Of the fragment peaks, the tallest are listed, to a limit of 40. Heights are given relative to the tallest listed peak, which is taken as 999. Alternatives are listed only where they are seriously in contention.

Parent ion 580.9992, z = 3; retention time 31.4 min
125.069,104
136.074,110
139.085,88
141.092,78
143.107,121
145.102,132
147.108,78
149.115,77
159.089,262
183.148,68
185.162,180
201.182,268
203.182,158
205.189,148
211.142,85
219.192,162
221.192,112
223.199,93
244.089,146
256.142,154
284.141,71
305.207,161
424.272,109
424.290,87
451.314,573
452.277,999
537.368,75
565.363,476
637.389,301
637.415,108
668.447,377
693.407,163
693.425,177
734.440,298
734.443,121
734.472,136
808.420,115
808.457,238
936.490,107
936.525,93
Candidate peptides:
1. (+304.21)-FLQDQAPWK(+304.21), 99%
Chemical formula: C68[13C]14H125N19[15N]2O20; Monoisotopic mass: 1739.9820 Da; Precursor error: -3.6 ppm; Cleavages seen: 8 of 8; From protein: NADH dehydrogenase [ubiquinone] 1 beta subcomplex subunit 6 (NDUFB6, A0ABI7X9C8); Position in protein: 50-58; Species: Felis catus; Order not fixed by the main ion series: none
Identified fragments:
y1: 451.314
y2: 637.389
y3: 734.443
b1: 452.277
b2: 565.363
b3: 693.425
b4: 808.457
b5: 936.525
a1: 424.290
a2: 537.368
int. QD: 244.089
imm(W): 159.089

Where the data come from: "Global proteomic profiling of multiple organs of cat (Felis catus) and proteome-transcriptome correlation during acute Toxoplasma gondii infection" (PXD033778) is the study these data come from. In terms of species, the sample is from Felis catus. Digested with trypsin. Acquisition instrument: TripleTOF 5600.